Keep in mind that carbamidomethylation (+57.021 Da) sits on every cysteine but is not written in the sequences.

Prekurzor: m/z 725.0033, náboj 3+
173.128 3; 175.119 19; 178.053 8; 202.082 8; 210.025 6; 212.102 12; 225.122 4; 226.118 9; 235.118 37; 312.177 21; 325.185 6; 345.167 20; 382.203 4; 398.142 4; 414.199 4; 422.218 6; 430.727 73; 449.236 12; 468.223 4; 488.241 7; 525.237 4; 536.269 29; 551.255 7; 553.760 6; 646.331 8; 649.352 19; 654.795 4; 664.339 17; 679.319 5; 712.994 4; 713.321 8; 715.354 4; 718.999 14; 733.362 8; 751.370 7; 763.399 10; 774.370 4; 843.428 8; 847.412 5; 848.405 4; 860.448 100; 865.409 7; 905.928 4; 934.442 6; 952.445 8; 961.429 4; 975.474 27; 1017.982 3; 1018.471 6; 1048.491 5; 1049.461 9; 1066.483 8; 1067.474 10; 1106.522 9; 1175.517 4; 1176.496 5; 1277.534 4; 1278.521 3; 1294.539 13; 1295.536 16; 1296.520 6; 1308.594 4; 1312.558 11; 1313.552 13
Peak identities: 860.448 [y7]; 430.727 [y7(2+)]; 235.118 [b2]; 536.269 [y4]; 975.474 [y8]; 312.177 [y2]; 345.167 [b3-H2O]; 649.352 [y5]; 175.119 [y1]; 664.339 [b6]; 1295.536 [b12-H2O]; 718.999 [prec-H2O(3+)]; 1313.552 [b12]; 449.236 [y3]; 212.102 [int. PN]; 763.399 [y6]; 1067.474 [b10]; 1049.461 [b10-H2O]; 1106.522 [y9]; 226.118 [int. PQ]; 733.362 [b7-H2O]; 646.331 [b6-H2O]; 202.082 [int. SN]; 843.428 [y7-NH3]; 952.445 [b9]; 751.370 [b7]; 488.241 [y8(2+)]; 551.255 [b5]; 865.409 [b8]; 1296.520 [b12-NH3]; 934.442 [b9-H2O]; 1018.471 [y18(2+)]; 422.218 [y7-NH3(2+)]; 325.185 [y5(2+)]; 553.760 [y9(2+)]; 847.412 [b8-H2O]; 382.203 [y6(2+)]; 468.223 [b9-NH3(2+)]; 654.795 [y11(2+)]; 1308.594 [y11]; 525.237 [b10-H2O(2+)]; 225.122 [y3(2+)]; 414.199 [int. PQST]; 961.429 [y17-NH3(2+)]
ID: HPQSTLSNSN[Deamidated]MDPNLSHHR
Conf.: highly likely
Other contenders: HPQSTLSNSNMDPNLSHHR picked at isotope +1 [less likely]
A deamidated peptide is hard to tell from a heavier isotope of the unmodified one.
Mods: deamidation on N10; Calculated monoisotopic mass: 2171.9767 Da; Intensity explained: 85%; Bonds covered: 16 of 18; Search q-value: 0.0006; Residues the ladder does not order: Q3-T5

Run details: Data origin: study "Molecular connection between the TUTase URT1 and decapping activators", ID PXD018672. Derived from Arabidopsis thaliana. Digestion was done with trypsin.